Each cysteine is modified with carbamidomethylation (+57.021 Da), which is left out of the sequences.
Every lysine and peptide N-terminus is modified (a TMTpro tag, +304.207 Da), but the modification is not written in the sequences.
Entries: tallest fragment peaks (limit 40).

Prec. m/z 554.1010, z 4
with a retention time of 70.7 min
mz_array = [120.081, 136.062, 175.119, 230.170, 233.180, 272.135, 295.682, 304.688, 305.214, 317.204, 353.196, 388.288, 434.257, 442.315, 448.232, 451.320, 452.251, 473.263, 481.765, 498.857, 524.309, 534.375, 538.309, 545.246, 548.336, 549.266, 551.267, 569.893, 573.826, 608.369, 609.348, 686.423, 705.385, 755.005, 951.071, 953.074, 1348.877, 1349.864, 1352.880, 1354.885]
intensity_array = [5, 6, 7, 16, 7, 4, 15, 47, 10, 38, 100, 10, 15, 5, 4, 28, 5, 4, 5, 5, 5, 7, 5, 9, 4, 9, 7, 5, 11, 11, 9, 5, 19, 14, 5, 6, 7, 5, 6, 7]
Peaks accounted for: [(305.214, "cleaved tag"), (434.257, "b1"), (442.315, "y2^2"), (451.320, "y1"), (498.857, "y3^2"), (534.375, "y4^2"), (573.826, "b4^2"), (609.348, "b5^2")]
Assignment: EKIS(+79.97)ALKK
Reliability: 0.98
Monoisotopic mass: 2212.3702 Da | Error: +2.1 ppm | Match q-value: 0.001 | Protein's organism: Mus musculus | Precursor neutral mass: 2212.375 Da

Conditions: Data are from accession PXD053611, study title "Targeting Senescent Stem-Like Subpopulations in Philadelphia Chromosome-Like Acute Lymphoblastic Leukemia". The biological material was derived from Mus musculus. Proteolysis: trypsin. The peptide ions were fragmented by HCD; the mass spectrometer was Q Exactive HF.